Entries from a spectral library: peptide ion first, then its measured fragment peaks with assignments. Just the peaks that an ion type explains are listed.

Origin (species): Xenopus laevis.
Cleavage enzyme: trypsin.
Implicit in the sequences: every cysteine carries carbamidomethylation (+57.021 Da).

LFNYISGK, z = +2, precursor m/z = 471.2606
m/z 84.082, I 0.069, id K-NH3 immonium
m/z 86.098, I 0.608, id L/I immonium
m/z 87.057, I 0.020, id N immonium
m/z 120.080, I 0.760, id F immonium
m/z 129.102, I 0.090, id y1-H2O+
m/z 130.085, I 0.038, id y1-NH3+
m/z 136.075, I 0.105, id Y immonium
m/z 147.112, I 0.073, id y1+
m/z 186.124, I 0.062, id y2-H2O+
m/z 187.108, I 0.016, id y2-NH3+
m/z 201.123, I 0.036, id int IS
m/z 204.134, I 0.219, id y2+
m/z 233.165, I 0.848, id a2+
m/z 234.127, I 0.022, id int FN-CO
m/z 249.161, I 0.082, id int YI-CO
m/z 250.119, I 0.465, id int NY-CO
m/z 261.162, I 0.159, id b2+
m/z 262.119, I 0.367, id int FN
m/z 273.156, I 0.054, id y3-H2O+
m/z 277.155, I 0.036, id int YI
m/z 278.115, I 0.311, id int NY
m/z 291.167, I 0.875, id y3+
m/z 346.178, I 0.038, id int YIS-H2O
m/z 364.192, I 0.023, id int YIS
m/z 375.205, I 0.061, id b3+
m/z 386.244, I 0.033, id y4-H2O+
m/z 391.202, I 0.215, id int NYI
m/z 404.253, I 0.376, id y4+
m/z 425.183, I 0.199, id int FNY
m/z 478.237, I 0.026, id int NYIS
m/z 510.278, I 0.019, id a4+
m/z 538.273, I 0.026, id b4+
m/z 567.318, I 0.243, id y5+
m/z 664.339, I 0.134, id y6-NH3+
m/z 681.358, I 1.000, id y6+
m/z 811.416, I 0.026, id y7-NH3+
m/z 828.434, I 0.466, id y7+
Match probability: 99%

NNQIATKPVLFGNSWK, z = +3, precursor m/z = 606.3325
m/z 84.081, I 0.304, id K-NH3 immonium
m/z 86.098, I 0.281, id L/I immonium
m/z 87.057, I 0.216, id a1+
m/z 120.079, I 0.210, id F immonium
m/z 129.101, I 1.000, id y1-H2O+
m/z 147.110, I 0.159, id y1+
m/z 169.136, I 0.170, id int PV-CO
m/z 197.132, I 0.313, id int PV
m/z 212.066, I 0.792, id b2-NH3+
m/z 212.142, I 0.160, id int TK-H2O
m/z 229.091, I 0.417, id b2+
m/z 230.152, I 0.448, id int TK
m/z 301.190, I 0.185, id int ATK
m/z 310.214, I 0.159, id int PVL
m/z 333.198, I 0.366, id y2+
m/z 340.129, I 0.722, id b3-NH3+
m/z 357.157, I 0.778, id b3+
m/z 420.225, I 0.152, id y3+
m/z 425.218, I 0.151, id b8-H2O++
m/z 470.246, I 0.175, id b4+
m/z 524.310, I 0.161, id y9++
m/z 588.326, I 0.263, id y10++
m/z 591.295, I 0.789, id y5+
m/z 674.391, I 0.456, id y12++
m/z 722.426, I 0.144, id y13-NH3++
m/z 730.910, I 0.241, id y13++
m/z 738.350, I 0.884, id y6+
m/z 786.440, I 0.232, id y14-NH3++
m/z 851.438, I 0.457, id y7+
m/z 950.522, I 0.217, id y8+
m/z 1047.574, I 0.280, id y9+
m/z 1276.722, I 0.237, id y11+
m/z 1347.717, I 0.289, id y12+
m/z 1460.863, I 0.913, id y13+
m/z 1588.927, I 0.407, id y14+
Match probability: 99%

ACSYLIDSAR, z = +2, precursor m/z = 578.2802
m/z 86.098, I 0.134, id L/I immonium
m/z 136.078, I 0.088, id Y immonium
m/z 175.119, I 0.216, id y1+
m/z 204.078, I 0.200, id a2+
m/z 223.108, I 0.252, id int SY-CO
m/z 229.128, I 0.102, id y2-NH3+
m/z 232.077, I 0.327, id b2+
m/z 246.157, I 0.046, id y2+
m/z 248.071, I 0.046, id int CS
m/z 251.104, I 0.245, id int SY
m/z 301.099, I 0.185, id b3-H2O+
m/z 316.158, I 0.069, id y3-NH3+
m/z 319.111, I 0.098, id b3+
m/z 333.191, I 0.599, id y3+
m/z 342.205, I 0.039, id int LID
m/z 346.186, I 0.061, id int SYL-H2O
m/z 364.196, I 0.088, id int SYL
m/z 393.121, I 0.085, id int CSY-H2O
m/z 411.143, I 0.067, id int CSY
m/z 431.183, I 0.058, id y4-NH3+
m/z 448.223, I 0.234, id y4+
m/z 561.312, I 0.474, id y5+
m/z 674.375, I 0.268, id y6+
m/z 837.455, I 0.429, id y7+
m/z 907.470, I 0.042, id y8-NH3+
m/z 924.492, I 1.000, id y8+
Match probability: 99%

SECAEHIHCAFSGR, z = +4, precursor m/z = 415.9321
m/z 84.048, I 0.156, id E-H2O immonium
m/z 102.053, I 0.155, id E immonium
m/z 110.073, I 0.917, id H immonium
m/z 120.083, I 0.385, id F immonium
m/z 133.043, I 0.387, id C(cam) immonium
m/z 175.120, I 0.215, id y1+
m/z 189.086, I 0.795, id a2+
m/z 204.082, I 0.206, id int CA-CO
m/z 217.084, I 0.257, id b2+
m/z 223.155, I 0.384, id int HI-CO
m/z 232.074, I 0.156, id int CA
m/z 232.143, I 0.156, id y2+
m/z 249.099, I 0.142, id int EH-H2O
m/z 251.151, I 0.203, id int HI
m/z 267.114, I 0.168, id int EH
m/z 298.099, I 0.131, id int HC
m/z 302.148, I 0.168, id y3-NH3+
m/z 319.175, I 1.000, id y3+
m/z 338.154, I 0.218, id int AEH
m/z 380.201, I 0.226, id int EHI
m/z 466.233, I 0.615, id y4+
m/z 482.230, I 0.136, id y12+++
m/z 498.182, I 0.178, id int CAEH
m/z 519.260, I 0.157, id y5-H2O+
m/z 537.284, I 0.480, id y5+
m/z 697.299, I 0.478, id y6+
m/z 834.370, I 0.225, id y7+
m/z 947.468, I 0.170, id y8+
m/z 964.390, I 0.128, id b8+
m/z 1084.526, I 0.308, id y9+
m/z 1195.544, I 0.178, id y10-H2O+
m/z 1213.566, I 0.157, id y10+
m/z 1284.558, I 0.238, id y11+
m/z 1427.628, I 0.296, id y12-NH3+
Match probability: 99%